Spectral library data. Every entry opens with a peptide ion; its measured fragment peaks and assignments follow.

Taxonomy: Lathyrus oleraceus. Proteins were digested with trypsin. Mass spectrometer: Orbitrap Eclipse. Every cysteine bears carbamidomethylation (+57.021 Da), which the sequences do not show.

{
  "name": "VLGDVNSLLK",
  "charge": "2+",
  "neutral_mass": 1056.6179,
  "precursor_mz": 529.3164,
  "m_z": [84.044, 84.081, 86.096, 110.071, 120.081, 129.102, 130.086, 136.076, 141.102, 143.118, 147.113, 169.096, 171.113, 173.129, 175.119, 181.522, 185.092, 185.165, 199.180, 201.124, 213.087, 213.160, 214.118, 233.165, 260.198, 261.160, 283.143, 286.141, 325.188, 373.282, 385.209, 390.214, 398.733, 399.234, 460.315, 473.197, 479.783, 505.243, 511.119, 523.254, 537.267, 538.271, 541.260, 551.247, 558.288, 568.274, 569.252, 574.357, 584.378, 585.381, 586.285, 619.281, 650.349, 673.425, 682.346, 699.386, 700.407, 788.450, 796.456, 797.460, 830.463, 831.466, 845.473, 958.556],
  "rel": [24, 60, 356, 16, 282, 85, 51, 86, 24, 65, 74, 20, 42, 46, 33, 17, 62, 642, 38, 18, 74, 143, 17, 176, 40, 37, 20, 19, 38, 26, 22, 17, 68, 139, 36, 17, 30, 17, 26, 17, 19, 22, 21, 21, 30, 29, 17, 62, 179, 228, 58, 27, 21, 132, 22, 40, 56, 82, 80, 176, 21, 38, 1000, 179],
  "assignment": ["", "imm K-17", "imm L/I", "", "", "y1-18", "y1-17", "", "", "int. LG-28", "y1", "", "int. LG", "int. SL-28", "", "", "", "a2", "", "int. SL", "", "b2", "int. VN", "", "y2", "", "", "int. LGD", "", "y3", "b4", "", "", "", "y4", "", "y9^2", "", "", "", "", "", "", "", "", "", "", "y5", "", "", "", "", "", "y6", "", "", "", "y7", "", "", "", "", "y8", "y9"]
}
Certainty: 0.99